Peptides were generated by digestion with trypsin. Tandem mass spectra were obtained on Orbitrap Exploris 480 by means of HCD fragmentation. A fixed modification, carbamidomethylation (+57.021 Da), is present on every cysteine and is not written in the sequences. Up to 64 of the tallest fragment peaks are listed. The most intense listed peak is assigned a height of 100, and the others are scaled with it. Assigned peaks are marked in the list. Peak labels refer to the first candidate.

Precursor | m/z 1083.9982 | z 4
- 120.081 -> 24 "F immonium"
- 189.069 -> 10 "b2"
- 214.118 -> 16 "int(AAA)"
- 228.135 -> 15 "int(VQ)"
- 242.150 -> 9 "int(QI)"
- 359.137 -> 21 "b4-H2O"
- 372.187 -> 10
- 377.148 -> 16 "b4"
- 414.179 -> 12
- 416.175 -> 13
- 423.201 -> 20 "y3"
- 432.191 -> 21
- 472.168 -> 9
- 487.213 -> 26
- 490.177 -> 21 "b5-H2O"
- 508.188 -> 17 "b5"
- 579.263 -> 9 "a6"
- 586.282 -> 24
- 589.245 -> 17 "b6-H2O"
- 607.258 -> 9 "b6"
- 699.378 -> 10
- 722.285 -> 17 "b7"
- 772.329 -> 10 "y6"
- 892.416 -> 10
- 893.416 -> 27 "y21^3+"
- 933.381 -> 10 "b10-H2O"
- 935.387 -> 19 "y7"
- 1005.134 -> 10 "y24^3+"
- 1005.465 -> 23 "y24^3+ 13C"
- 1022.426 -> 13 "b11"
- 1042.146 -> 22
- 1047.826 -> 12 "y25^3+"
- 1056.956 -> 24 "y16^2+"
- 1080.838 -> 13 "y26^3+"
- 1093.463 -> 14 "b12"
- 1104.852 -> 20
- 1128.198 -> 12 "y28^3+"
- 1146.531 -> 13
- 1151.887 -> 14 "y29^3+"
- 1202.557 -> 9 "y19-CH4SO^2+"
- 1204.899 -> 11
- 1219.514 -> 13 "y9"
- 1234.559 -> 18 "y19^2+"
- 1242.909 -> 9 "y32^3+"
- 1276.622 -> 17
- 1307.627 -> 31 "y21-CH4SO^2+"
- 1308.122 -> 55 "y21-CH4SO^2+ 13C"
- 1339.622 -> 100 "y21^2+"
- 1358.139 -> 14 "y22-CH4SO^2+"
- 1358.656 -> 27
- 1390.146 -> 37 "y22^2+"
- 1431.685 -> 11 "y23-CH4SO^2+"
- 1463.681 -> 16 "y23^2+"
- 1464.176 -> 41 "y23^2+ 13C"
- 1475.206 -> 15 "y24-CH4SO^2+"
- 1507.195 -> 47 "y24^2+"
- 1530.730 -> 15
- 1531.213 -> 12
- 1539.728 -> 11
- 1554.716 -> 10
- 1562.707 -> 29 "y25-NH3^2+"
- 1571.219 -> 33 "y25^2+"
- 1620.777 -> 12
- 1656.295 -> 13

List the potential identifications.
#1 MGTSMVDSAAAAVQSFTPINQIHQHLCAFHFYAYDM[+15.9949]TR (confident, 99%)

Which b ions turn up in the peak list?
b2, b4, b5, b6, b7, b11 and b12.

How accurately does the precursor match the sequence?
-0.3 ppm, based on a calculated m/z of 1083.9985.

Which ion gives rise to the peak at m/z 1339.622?
It is y21^2+ at m/z 1339.622: the last 21 residues (PINQIHQHLCAFHFYAYDMTR), charge 2+.

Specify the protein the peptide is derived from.
BnaA10g03690D protein (BnaA10g03690D, A0A078IAU6, Brassica napus), residues 22 to 59; it is shared, with other genes numbering 1.